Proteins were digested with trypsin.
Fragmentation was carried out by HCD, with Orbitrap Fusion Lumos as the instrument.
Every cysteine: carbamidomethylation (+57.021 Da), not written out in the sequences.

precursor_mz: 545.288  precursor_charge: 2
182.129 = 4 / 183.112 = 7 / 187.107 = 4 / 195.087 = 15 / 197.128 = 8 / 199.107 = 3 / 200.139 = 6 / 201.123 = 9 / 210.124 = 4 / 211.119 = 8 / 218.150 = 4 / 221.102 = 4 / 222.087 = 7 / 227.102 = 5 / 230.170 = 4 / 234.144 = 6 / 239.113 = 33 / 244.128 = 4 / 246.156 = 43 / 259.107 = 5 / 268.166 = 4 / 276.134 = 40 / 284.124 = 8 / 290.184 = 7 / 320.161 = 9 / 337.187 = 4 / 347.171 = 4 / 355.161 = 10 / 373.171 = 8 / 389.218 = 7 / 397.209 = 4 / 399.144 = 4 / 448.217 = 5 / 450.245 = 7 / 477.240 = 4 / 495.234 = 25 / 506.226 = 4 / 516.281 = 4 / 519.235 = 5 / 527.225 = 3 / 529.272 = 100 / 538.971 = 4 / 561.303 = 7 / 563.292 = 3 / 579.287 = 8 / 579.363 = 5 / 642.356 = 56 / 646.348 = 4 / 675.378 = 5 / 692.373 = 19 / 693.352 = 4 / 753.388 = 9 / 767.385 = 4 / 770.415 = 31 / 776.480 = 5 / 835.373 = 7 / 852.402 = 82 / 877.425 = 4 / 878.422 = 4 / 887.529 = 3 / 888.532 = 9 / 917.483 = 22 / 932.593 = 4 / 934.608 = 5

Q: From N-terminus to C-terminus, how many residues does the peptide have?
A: A total of 10 residues.

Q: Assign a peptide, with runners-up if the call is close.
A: TAFQLPADAR
Certainty: 0.99

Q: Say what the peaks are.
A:
y5: 529.272
y6: 642.356
y2: 246.156
y7: 770.415
y8: 917.483
internal-PADA: 355.161
y7-NH3: 753.388
b3: 320.161
internal-PAD: 284.124
internal-FQL: 389.218
b5: 561.303
b4: 448.217
internal-AFQ: 347.171
internal-LPAD: 397.209

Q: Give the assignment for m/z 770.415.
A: It is y7 at m/z 770.415: the last 7 residues (QLPADAR), charge 1+.

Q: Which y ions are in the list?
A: y2, y5, y6, y7 and y8.